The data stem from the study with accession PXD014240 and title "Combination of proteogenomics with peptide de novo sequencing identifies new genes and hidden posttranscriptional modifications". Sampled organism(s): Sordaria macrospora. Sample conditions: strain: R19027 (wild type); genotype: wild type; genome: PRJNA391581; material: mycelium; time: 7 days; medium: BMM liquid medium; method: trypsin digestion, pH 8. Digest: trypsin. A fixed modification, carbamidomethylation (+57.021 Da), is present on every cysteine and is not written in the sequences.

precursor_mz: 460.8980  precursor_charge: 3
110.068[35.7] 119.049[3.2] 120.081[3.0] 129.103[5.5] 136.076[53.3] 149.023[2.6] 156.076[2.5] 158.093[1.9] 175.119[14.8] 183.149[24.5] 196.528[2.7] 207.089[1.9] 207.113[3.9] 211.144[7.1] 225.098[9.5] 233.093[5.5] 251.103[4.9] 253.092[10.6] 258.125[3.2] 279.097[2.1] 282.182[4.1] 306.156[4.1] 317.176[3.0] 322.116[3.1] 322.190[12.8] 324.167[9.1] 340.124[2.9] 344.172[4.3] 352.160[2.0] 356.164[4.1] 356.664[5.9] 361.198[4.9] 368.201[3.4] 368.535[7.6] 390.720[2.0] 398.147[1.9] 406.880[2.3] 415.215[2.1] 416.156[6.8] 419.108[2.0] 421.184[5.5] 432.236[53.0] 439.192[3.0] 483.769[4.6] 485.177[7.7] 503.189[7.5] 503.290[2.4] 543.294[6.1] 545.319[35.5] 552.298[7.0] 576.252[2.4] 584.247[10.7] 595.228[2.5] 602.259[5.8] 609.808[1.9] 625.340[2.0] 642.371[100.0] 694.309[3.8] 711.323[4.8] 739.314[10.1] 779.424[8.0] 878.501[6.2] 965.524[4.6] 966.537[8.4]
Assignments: y1 (175.119), y2 (361.198), y3 (432.236), y4 (545.319), y5 (642.371), y6 (779.424), y7 (878.501), y8 (965.524), y9^3 (368.201), b2 (279.097), b3 (416.156), b4 (503.189), b5 (602.259), b6 (739.314), y1-NH3 (158.093), y2-NH3 (344.172), y5-NH3 (625.340), b3-H2O (398.147), b4-H2O (485.177), b5-H2O (584.247), a2 (251.103), a6 (711.323), int. PL-CO (183.149), int. HS-H2O (207.089), int. PL (211.144), int. HS (225.098), int. DH (253.092), int. AW (258.125), int. PLA (282.182), int. HSV-H2O (306.156), int. DHS-H2O (322.116), int. HSV (324.167), int. DHS (340.124), int. DHSV (439.192), imm(Y) (136.076)
ID: YDHSVHPLAWR
Estimated probability: 99%
Could also be: n/a
Monoisotopic mass: 1379.6735 Da
Mass error: -0.9 ppm
Bond coverage: 9 of 10
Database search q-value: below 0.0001
From protein: amidase (SMACR_01628, A0A8S8ZWM5)
Residues: 279-289
Observed mass: 1379.672 Da
Order taken from the database: Y1-D2